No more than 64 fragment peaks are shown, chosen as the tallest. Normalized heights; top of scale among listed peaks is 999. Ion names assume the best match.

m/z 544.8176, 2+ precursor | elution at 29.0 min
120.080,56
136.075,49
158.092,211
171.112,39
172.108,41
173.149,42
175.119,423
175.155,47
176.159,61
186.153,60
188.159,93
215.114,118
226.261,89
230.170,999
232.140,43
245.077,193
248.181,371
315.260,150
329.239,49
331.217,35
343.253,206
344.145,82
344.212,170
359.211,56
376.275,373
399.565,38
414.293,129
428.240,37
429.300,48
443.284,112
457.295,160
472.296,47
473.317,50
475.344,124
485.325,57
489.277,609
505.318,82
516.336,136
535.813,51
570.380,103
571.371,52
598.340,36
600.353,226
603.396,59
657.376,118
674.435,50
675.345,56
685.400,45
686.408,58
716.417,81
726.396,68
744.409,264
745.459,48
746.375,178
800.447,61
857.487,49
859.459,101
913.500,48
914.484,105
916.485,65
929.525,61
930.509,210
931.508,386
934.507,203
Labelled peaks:
- 158.092: y1-NH3
- 175.119: y1
- 215.114: y2-NH3
- 230.170: whole tag
- 232.140: y2
- 315.260: a1
- 343.253: b1
- 414.293: b2
- 485.325: b3
- 489.277: y5
- 535.813: precursor-H2O(2+)
- 600.353: b4
- 657.376: b5
- 675.345: y7
- 716.417: a6
- 726.396: b6-H2O
- 744.409: b6
- 746.375: y8
- 857.487: b7
Peptide call: (tmt)-LAADGSLGR
Est. probability: 0.99
Formula: C43[13C]4H82N13[15N]O15
Precursor mass error: +1.6 ppm
Share of listed intensity explained: 48%
Bond coverage: 8 of 8
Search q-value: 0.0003
Stretches of unproven order: none

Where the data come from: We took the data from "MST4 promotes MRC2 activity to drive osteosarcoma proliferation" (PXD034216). Species sampled: Homo sapiens. Recorded for this sample: strain: SaOS-2; material: osteosarcoma cells; tmt mix: MST4 overexpression and empty vector control, three replicates each. The sample was digested using trypsin. The mass spectrometer used was Orbitrap Fusion, with HCD as the fragmentation method.